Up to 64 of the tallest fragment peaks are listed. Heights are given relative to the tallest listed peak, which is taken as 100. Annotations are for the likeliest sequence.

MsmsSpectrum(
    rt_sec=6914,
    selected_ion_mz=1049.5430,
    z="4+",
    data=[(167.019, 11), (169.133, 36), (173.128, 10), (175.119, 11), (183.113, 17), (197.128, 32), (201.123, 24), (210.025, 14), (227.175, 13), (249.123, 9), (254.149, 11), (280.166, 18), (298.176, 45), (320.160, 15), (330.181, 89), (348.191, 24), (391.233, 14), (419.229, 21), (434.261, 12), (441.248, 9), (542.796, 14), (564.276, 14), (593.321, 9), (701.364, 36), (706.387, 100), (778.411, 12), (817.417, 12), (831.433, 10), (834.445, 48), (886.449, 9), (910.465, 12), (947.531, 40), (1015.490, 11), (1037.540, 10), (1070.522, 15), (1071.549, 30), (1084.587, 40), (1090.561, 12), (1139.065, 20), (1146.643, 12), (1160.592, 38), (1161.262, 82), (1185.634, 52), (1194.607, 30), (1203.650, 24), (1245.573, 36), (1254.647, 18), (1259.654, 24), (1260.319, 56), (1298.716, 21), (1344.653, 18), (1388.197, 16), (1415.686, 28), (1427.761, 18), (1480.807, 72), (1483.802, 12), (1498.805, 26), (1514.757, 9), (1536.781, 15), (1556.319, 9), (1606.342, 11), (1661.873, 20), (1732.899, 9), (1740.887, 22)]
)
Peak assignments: 175.119 [y1 +R]; 706.387 [y6]; 834.445 [y7 +Q]; 947.531 [y8 +L]; 1084.587 [y9 +H]; 542.796 [y9^2]; 1185.634 [y10 +T]; 593.321 [y10^2]; 1298.716 [y11 +I]; 1427.761 [y12 +E]; 1498.805 [y13 +A]; 1661.873 [y14 +Y]; 831.433 [y14^2]; 1732.899 [y15 +A]; 1139.065 [y20^2]; 1259.654 [y22^2 +QL]; 1160.592 [y31^3]; 201.123 [b2 +VT]; 348.191 [b3 +F]; 419.229 [b4 +A]; 817.417 [y7-NH3]; 183.113 [b2-H2O]; 330.181 [b3-H2O]; 173.128 [a2]; 391.233 [a4]; 169.133 [int. PV-CO]; 197.128 [int. PV]; 249.123 [int. TF]; 280.166 [int. PVT-H2O]; 298.176 [int. PVT]; 320.160 [int. TFA]
Top candidate: VTFAPVTPGDTPQRPLQLPMTTNAYAEITHLQPGTLYR (probable, 90%)
Mass error: -3.4 ppm; Intensity explained: 55%; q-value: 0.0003; Protein match: Fibronectin (LOC106593628, A0ABM3D587); Species: Salmo salar; Residues whose order the peaks leave open: V1-T2, P5-T7, P8-L16, Q17-L18, P19-N23, P33-Y37

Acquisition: The sample was taken from Salmo salar. Proteolysis was carried out with trypsin. The measurements were made on Q Exactive.